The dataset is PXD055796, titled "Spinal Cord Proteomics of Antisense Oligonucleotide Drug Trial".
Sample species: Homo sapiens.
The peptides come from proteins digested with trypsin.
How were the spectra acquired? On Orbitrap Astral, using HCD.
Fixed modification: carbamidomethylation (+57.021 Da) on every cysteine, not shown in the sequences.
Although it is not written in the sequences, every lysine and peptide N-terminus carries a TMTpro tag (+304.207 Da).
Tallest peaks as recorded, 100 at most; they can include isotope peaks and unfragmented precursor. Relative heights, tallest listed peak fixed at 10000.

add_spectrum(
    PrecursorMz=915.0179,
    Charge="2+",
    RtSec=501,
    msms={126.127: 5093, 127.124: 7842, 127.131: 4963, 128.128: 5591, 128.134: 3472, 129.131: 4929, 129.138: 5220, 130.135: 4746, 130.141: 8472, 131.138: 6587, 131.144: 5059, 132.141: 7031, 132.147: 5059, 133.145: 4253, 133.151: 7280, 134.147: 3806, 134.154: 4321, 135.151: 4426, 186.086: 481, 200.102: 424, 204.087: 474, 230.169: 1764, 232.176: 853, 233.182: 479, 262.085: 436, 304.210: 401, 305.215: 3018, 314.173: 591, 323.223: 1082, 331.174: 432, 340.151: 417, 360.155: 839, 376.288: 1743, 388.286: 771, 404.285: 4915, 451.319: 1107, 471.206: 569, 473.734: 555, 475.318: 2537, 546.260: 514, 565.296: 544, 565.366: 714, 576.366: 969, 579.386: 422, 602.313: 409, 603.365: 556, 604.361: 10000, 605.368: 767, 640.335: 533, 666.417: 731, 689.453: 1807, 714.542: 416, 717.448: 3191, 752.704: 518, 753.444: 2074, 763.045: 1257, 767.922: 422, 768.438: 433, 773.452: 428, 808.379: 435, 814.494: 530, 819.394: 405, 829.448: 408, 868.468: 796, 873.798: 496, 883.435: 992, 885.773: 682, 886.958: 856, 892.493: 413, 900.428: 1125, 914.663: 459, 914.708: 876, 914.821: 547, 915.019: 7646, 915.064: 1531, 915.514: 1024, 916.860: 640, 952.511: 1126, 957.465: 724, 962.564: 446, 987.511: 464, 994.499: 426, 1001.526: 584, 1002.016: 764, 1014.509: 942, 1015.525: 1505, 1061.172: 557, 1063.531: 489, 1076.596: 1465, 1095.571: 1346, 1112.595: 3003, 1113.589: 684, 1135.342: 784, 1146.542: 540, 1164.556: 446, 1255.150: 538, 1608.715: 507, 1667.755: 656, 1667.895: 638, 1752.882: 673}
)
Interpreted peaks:
reporter ion	126.127
reporter ion	127.124
reporter ion	127.131
reporter ion	128.128
reporter ion	128.134
reporter ion	129.131
reporter ion	129.138
reporter ion	130.135
reporter ion	130.141
reporter ion	131.138
reporter ion	131.144
reporter ion	132.141
reporter ion	132.147
reporter ion	133.145
reporter ion	133.151
reporter ion	134.147
reporter ion	134.154
reporter ion	135.151
whole tag	305.215
internal AEI	314.173
internal PFN[+0.9840]	360.155
a1	376.288
b1	404.285
y1	451.319
b2	475.318
y2	565.366
a3	576.366
b3	604.361
b3 isotope	605.368
y3	666.417
a4	689.453
b4	717.448
y4	753.444
b5	814.494
y5	868.468
prec 2+	915.019
prec 2+ isotope	915.514
y6	1015.525
b7	1076.596
y7-NH3	1095.571
y7	1112.595
y7 isotope	1113.589
Match: VAEIPFN[+0.9840]STNK [secure, 99%]
Theoretical neutral mass: 1828.0228 Da | Share of listed intensity explained: 80% | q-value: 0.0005 | Neutral mass: 1828.021 Da | Order taken from the database: none